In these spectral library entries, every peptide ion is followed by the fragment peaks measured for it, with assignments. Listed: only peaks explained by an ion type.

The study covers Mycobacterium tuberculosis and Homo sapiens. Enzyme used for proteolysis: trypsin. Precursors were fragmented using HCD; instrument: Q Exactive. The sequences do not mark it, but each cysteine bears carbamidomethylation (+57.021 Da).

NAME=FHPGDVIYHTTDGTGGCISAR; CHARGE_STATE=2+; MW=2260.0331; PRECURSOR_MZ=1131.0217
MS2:
(1976.865;654) "y19"
(1608.730;514) "y15"
(1495.660;3276) "y14"
(1332.587;4243) "y13"
(1195.534;3635) "y12"
(1122.016;503) "p-18(2+)"
(1094.479;2018) "y11"
(1057.475;430) "y20(2+)"
(993.436;433) "y10"
(988.957;9999) "y19(2+)"
(979.944;1736) "y19-18(2+)"
(878.413;4824) "y9"
(766.388;1197) "b7"
(748.334;483) "y14(2+)"
(666.796;565) "y13(2+)"
(657.798;401) "y13-18(2+)"
(653.297;1243) "b6"
(554.229;542) "b5"
(482.261;1529) "internal-PGDVI"
(369.176;3681) "internal-PGDV"
(285.134;5161) "b2"
(270.107;2834) "internal-PGD"
(257.138;1913) "a2"
(175.118;634) "y1"
(110.071;1576) "immonium H"
Conf.: very high

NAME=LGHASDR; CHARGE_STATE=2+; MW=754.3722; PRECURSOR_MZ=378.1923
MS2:
(642.295;1023) "y6"
(585.273;474) "y5"
(448.214;6747) "y4"
(321.651;1356) "y6(2+)"
(308.172;735) "b3"
(293.139;3352) "y5(2+)"
(273.119;858) "y2-17"
(175.119;8949) "y1"
(171.113;459) "b2"
(158.092;1656) "y1-17"
(143.117;545) "a2"
(112.087;1286) "immonium R-17"
(110.071;9999) "immonium H"
Conf.: high